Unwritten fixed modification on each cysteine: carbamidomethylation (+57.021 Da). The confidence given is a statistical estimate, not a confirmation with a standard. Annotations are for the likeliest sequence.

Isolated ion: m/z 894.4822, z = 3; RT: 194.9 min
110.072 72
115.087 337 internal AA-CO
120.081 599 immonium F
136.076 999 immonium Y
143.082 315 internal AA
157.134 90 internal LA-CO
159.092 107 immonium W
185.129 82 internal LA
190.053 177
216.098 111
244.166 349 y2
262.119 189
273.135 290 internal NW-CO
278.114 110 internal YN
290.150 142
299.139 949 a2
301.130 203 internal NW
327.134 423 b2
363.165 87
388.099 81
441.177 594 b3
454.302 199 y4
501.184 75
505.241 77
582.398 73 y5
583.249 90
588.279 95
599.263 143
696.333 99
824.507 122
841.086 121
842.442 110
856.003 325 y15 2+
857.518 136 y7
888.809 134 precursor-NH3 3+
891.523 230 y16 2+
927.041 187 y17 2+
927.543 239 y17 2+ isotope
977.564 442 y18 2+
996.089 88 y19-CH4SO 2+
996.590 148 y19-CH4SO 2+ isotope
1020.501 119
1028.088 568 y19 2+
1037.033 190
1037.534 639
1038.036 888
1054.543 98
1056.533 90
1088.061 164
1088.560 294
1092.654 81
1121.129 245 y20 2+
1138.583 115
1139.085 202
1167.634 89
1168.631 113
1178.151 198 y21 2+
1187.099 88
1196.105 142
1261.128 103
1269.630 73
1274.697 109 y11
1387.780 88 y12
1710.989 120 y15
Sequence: YYNWTTAAPLLLAM[+15.9949]QAFQKPLPK
Match probability: 99%
Monoisotopic mass: 2680.4087 Da; Error: +6.0 ppm; Source protein: Phosphatidate phosphatase LPIN1 (LPIN1, Q14693); Protein positions: 513-535; Protein's organism: Homo sapiens; Neutral mass: 2680.425 Da; Residues whose order the peaks leave open: P9-L11, A13-A16, F17-Q18, P20-L21, P22-K23

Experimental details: Organism of origin: Homo sapiens. Recorded for this sample: material: cells; strain: 143B.TK- and its rho0 derivative (mixed); method: SILAC labelling, Q Exactive; silac mix: rho0 cells versus parental 143B.TK- cells. The digestion used trypsin. Precursors were fragmented using HCD.